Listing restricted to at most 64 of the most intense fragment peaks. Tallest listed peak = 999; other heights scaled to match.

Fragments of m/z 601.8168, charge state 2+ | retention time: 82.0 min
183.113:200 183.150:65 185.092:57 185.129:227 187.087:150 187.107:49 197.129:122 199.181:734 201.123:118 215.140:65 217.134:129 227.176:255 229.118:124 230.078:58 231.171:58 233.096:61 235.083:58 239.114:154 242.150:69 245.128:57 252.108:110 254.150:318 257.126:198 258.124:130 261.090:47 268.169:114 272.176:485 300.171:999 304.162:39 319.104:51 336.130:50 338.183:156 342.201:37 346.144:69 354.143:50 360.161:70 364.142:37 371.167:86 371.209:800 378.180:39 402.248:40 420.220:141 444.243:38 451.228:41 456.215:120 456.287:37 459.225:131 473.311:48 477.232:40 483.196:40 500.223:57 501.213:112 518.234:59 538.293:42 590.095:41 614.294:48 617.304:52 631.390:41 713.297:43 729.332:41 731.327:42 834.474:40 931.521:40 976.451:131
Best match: IILDMVFNHT, probability 0.99
Mods: none | Formula: C55H87N13O15S | Error: +2.1 ppm | Bond coverage: 5 of 9 | Termini: one end was not made by the enzyme
Peak annotations:
199.181 a2
227.176 b2
239.114 y2-18
257.126 y2
342.201 internal ILD
346.144 internal DMV
354.143 y3-17
360.161 internal LDM
371.167 y3
459.225 internal LDMV
500.223 y4-18
501.213 y4-17
518.234 y4
617.304 y5
731.327 y6-17
976.451 y8

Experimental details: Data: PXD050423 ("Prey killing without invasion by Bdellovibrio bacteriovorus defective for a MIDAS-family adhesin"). Experimental condition: organism: Escherichia coli prey with Bdellovibrio bacteriovorus predator; strain: B. bacteriovorus HD100 Δbd0875 on E. coli S17-1; material: empty bdelloplasts enriched by Percoll gradient; genotype: predator deletion of bd0875 (MIDAS adhesin). Enzyme: trypsin. Spectra were recorded on Q Exactive using HCD fragmentation.